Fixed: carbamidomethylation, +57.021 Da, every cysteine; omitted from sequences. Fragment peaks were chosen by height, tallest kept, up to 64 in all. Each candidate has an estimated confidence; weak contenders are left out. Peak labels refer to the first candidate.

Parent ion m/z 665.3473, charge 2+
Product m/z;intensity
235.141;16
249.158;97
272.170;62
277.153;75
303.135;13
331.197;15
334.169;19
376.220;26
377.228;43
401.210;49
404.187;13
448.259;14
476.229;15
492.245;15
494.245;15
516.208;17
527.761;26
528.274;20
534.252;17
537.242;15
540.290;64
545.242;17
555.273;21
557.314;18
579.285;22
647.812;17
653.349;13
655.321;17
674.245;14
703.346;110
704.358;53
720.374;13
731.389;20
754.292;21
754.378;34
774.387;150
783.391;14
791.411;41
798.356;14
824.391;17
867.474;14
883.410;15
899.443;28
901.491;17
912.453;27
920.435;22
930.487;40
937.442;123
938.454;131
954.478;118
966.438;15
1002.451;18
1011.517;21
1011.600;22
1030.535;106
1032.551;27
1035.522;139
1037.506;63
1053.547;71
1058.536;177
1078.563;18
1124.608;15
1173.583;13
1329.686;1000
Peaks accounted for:
y2 +PR: 272.170
y3 +E: 401.210
y4 +R: 557.314
y5 +Y: 720.374
y6 +A: 791.411
y7 +Y: 954.478
y8 +V: 1053.547
b2 +YI: 277.153
b3 +V: 376.220
b8: 1058.536
y4-NH3: 540.290
y5-NH3: 703.346
y6-NH3: 774.387
y7-NH3: 937.442
y8-H2O: 1035.522
b7-NH3: 912.453
a2: 249.158
a8: 1030.535
prec: 1329.686
Best match: YIVYAYREPR
Est. probability: 0.99
PTMs: none
Theoretical neutral mass: 1328.6877 Da
Explained intensity: 70%
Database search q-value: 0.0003
Organism: Mus musculus

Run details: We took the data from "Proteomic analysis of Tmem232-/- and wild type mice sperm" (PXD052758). The sample comes from Mus musculus. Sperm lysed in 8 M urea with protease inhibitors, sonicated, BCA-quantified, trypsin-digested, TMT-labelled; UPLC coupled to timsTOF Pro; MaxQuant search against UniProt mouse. Recorded for this sample: material: sperm from caudal epididymis; time: 8 weeks old; multiplexed genotypes: Tmem232 knockout and wild type. Protease: trypsin. What were the spectra measured on? timsTOF Pro. Charge deconvolution was applied to those fragments whose charge was readable.